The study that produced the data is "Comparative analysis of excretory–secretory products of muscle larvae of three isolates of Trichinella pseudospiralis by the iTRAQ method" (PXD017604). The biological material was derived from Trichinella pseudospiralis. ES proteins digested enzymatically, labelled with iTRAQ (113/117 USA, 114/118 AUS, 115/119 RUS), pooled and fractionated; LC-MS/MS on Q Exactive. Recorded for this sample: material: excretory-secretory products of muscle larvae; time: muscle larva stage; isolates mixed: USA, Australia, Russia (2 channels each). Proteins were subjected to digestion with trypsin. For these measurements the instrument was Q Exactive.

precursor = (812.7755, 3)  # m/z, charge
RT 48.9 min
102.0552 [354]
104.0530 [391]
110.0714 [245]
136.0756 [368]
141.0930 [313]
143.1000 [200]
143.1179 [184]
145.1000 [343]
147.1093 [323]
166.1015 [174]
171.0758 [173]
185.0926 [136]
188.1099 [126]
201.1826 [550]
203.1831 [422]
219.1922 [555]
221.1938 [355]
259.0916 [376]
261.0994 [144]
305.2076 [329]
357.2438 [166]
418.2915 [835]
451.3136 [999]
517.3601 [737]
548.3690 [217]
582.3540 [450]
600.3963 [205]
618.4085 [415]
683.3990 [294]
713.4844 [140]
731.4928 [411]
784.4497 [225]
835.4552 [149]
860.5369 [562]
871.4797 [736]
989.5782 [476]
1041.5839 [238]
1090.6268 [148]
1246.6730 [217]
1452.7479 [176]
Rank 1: (+304.21)-LVTLEETSSMGISTTMK(+304.21) - 0.90 / (+304.21)-LVTLEESSTMGISTTMK(+304.21) - 0.05
Mods: an iTRAQ 8-plex tag on the N-terminus and an iTRAQ 8-plex tag on K17; Formula: C90[13C]14H182N24[15N]2O35S2; Monoisotopic mass: 2435.3113 Da; Bond coverage: 14 of 16; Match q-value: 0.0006; Neutral mass: 2435.305 Da; Stretches of unproven order: S8-M10
Annotation (top candidate): 451.3136 y1, 418.2915 b1, 517.3601 b2, 871.4797 y5, 860.5369 b5, 989.5782 b6, 582.3540 y2, 618.4085 b3, 731.4928 b4, 104.0530 Imm-M, 259.0916 int(EE), 102.0552 Imm-E, 305.2076 cleaved tag, 683.3990 y3, 1041.5839 y7, 784.4497 y4, 1246.6730 b9-H2O, 600.3963 b3-H2O, 1452.7479 b11, 1090.6268 b7, 713.4844 b4-H2O